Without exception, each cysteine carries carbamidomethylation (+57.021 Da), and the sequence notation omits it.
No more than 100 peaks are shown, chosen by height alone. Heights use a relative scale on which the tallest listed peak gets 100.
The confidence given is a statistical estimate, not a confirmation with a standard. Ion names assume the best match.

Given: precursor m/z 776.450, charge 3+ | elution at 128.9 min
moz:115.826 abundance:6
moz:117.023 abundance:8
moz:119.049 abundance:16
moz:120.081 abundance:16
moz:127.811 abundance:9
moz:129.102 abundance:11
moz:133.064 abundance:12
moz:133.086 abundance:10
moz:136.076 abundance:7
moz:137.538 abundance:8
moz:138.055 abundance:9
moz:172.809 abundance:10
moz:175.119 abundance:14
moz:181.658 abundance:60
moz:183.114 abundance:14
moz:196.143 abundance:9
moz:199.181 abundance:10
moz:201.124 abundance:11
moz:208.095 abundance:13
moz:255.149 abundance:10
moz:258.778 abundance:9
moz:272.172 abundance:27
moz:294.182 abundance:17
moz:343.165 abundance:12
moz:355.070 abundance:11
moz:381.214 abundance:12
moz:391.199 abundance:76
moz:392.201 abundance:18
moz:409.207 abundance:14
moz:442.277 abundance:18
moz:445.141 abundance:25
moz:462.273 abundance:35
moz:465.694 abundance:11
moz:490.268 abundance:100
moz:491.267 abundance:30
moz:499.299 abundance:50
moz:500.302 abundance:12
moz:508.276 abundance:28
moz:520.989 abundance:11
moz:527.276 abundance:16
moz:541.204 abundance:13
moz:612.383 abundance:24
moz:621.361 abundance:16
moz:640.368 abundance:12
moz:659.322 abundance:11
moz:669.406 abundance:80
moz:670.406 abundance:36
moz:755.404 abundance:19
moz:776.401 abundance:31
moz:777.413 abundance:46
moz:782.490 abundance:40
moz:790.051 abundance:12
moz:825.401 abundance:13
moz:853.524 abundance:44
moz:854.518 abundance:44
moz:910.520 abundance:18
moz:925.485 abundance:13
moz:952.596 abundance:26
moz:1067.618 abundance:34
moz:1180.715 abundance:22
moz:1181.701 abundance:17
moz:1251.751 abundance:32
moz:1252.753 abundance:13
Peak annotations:
m/z 175.119: y1 +R
m/z 272.172: y2 +P
m/z 442.277: y4 +GL
m/z 499.299: y5 +G
m/z 612.383: y6 +I
m/z 669.406: y7 +G
m/z 782.490: y8 +L
m/z 853.524: y9 +A
m/z 952.596: y10 +V
m/z 1067.618: y11 +D
m/z 1180.715: y12 +L
m/z 1251.751: y13 +A
m/z 409.207: b4
m/z 508.276: b5 +V
m/z 621.361: b6 +I
m/z 255.149: y2-NH3
m/z 391.199: b4-H2O
m/z 490.268: b5-H2O
m/z 294.182: a3
m/z 381.214: a4
m/z 183.114: internal-IS-H2O
m/z 201.124: internal-IS
m/z 392.201: b4-H2O iso1
m/z 491.267: b5-H2O iso1
m/z 500.302: y5 iso1
m/z 670.406: y7 iso1
m/z 1252.753: y13 iso1
Best hit: (pyro)-QPISVIPTGSIALDVALGIGGLPR
Certainty: 0.99
Mods: cyclisation to pyroglutamate on the N-terminus
Molecular formula: C106H179N27O31
Explained intensity: 58%
Cleavages seen: 15 of 23
Protein: Protein RecA (recA, P9WHJ3)
Measured neutral mass: 2326.328 Da
Residues the ladder does not order: Q1-S4, P7-I11, G21-L22

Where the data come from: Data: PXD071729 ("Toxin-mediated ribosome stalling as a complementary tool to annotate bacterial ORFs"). The specimen is from Mycobacterium tuberculosis H37Rv. The protease here was trypsin. Run on Orbitrap Eclipse.